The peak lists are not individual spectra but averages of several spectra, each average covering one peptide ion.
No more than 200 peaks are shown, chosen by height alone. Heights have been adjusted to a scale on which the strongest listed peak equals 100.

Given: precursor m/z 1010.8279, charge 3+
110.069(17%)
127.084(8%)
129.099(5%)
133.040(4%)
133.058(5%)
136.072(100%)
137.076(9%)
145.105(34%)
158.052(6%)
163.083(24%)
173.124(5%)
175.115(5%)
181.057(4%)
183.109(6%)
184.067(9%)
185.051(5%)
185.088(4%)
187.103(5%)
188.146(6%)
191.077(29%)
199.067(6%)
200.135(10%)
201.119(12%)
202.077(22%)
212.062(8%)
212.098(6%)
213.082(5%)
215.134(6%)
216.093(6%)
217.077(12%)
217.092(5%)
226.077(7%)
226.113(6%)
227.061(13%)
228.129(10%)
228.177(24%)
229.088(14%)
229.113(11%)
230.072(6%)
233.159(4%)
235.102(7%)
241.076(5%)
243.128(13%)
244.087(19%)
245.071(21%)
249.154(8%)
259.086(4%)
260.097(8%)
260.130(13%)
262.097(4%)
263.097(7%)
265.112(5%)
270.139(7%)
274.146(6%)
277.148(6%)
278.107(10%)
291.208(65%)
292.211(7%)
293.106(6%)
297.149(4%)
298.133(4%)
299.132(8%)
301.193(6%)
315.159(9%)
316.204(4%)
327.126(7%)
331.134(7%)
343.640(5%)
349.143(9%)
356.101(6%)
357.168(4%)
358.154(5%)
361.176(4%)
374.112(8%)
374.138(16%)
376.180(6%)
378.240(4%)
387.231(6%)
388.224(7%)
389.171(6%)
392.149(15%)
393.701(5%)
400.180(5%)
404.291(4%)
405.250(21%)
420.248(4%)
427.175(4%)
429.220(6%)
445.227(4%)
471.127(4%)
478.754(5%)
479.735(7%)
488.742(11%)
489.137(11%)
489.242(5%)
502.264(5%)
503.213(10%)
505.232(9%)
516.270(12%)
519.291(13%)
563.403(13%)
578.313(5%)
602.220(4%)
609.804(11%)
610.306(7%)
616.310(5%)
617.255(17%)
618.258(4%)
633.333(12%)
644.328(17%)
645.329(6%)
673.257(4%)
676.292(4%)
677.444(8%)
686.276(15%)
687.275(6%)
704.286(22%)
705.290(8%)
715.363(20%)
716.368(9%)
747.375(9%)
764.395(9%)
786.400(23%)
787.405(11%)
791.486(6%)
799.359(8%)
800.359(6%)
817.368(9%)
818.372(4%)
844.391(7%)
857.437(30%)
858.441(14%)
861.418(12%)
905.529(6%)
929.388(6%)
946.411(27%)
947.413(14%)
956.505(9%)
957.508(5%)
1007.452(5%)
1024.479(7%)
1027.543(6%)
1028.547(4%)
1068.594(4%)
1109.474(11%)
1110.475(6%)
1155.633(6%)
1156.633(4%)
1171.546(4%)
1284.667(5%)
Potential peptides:
1. [iTRAQ4plex]-DENNSIEYYLFDVESYNNNK[iTRAQ4plex]K[iTRAQ4plex] | almost certain, 99%
Order not shown by the fragments: Y9-V13
Fragment annotation:
- y1, 291.208
- y2, 563.403
- y3, 677.444
- y4, 791.486
- y5, 905.529
- y6, 1068.594
- y7, 1155.633
- y7²⁺, 578.313
- y8, 1284.667
- b1, 260.130
- b2, 389.171
- b3, 503.213
- b4, 617.255
- b5, 704.286
- b6, 817.368
- b7, 946.411
- b8, 1109.474
- b5-H2O, 686.276
- b6-H2O, 799.359
- b7-NH3, 929.388
- a2, 361.176
- a5, 676.292
- int(NSI-H2O), 297.149
- int(NSI), 315.159
- int(LFD), 376.180
- int(YNN), 392.149
- Y immonium, 136.072
- intact tag, 145.105
- Y immonium iso1, 137.076
- y1 iso1, 292.211
- b4 iso1, 618.258
- b5-H2O iso1, 687.275
- b5 iso1, 705.290
- b6-H2O iso1, 800.359
- b6 iso1, 818.372
- b7 iso1, 947.413
- b8 iso1, 1110.475
- y7 iso1, 1156.633

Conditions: Source species: Plasmodium falciparum. Fragmented by HCD.